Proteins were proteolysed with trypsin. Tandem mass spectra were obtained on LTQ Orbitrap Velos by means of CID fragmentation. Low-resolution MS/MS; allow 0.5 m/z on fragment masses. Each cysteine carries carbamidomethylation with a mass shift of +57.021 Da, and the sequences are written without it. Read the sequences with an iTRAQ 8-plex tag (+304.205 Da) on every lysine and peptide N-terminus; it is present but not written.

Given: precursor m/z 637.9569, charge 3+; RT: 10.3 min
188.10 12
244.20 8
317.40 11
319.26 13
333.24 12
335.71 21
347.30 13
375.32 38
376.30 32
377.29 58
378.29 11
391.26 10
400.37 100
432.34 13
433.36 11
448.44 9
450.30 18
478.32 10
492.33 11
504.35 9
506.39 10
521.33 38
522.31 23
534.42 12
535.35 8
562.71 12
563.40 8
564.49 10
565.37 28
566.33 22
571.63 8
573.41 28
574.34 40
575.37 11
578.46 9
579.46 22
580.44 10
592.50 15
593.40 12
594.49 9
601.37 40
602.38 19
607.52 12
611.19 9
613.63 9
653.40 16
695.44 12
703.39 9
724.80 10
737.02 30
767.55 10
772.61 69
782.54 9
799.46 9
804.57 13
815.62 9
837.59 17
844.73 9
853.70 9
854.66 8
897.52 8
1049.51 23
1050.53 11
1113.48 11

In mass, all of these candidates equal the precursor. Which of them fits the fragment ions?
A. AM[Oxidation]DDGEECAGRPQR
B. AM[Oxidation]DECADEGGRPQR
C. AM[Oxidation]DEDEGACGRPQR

It is B, AM[Oxidation]DECADEGGRPQR. Matching the b and y ions to the spectrum gives 6 for A, 9 for B and 7 for C.

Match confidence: very high
Peak identities: 335.71 y6++; 400.37 y3 or y7++; 573.41 y10++; 695.44 y12++; 767.55 b4; 799.46 y7; 1113.48 b7